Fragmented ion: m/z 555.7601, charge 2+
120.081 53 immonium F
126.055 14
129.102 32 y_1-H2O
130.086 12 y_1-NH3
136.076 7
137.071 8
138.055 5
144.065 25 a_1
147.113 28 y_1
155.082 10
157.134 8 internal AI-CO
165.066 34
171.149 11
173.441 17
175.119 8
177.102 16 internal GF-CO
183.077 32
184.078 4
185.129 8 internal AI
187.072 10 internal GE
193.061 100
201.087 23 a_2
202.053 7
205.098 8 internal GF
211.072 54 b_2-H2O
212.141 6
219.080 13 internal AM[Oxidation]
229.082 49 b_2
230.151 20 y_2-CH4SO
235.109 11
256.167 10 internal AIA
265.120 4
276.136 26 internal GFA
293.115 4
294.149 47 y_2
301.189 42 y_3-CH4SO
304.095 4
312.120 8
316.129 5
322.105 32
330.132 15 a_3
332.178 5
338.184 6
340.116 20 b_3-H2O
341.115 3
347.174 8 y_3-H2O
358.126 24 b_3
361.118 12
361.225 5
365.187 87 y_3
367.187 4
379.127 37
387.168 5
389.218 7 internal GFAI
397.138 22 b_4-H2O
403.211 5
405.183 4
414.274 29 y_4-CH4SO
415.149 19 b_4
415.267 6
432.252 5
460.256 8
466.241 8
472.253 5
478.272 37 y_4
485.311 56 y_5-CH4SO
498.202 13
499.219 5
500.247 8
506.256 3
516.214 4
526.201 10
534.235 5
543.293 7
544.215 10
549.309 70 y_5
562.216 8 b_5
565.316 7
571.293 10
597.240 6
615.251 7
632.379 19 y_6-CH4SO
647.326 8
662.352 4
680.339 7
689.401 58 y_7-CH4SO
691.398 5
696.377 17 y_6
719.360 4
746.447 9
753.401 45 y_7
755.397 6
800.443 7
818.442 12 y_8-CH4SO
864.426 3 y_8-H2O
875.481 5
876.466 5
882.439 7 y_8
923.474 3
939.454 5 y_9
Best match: [Acetyl]-EGEGFAIAM[Oxidation]K (0.80); alternatively something else (0.20)

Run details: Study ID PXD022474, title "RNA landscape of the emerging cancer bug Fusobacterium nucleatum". Sample species: Fusobacterium nucleatum subsp. nucleatum ATCC 23726. Cleavage enzyme: trypsin. Recorded with HCD fragmentation (instrument: Orbitrap Fusion).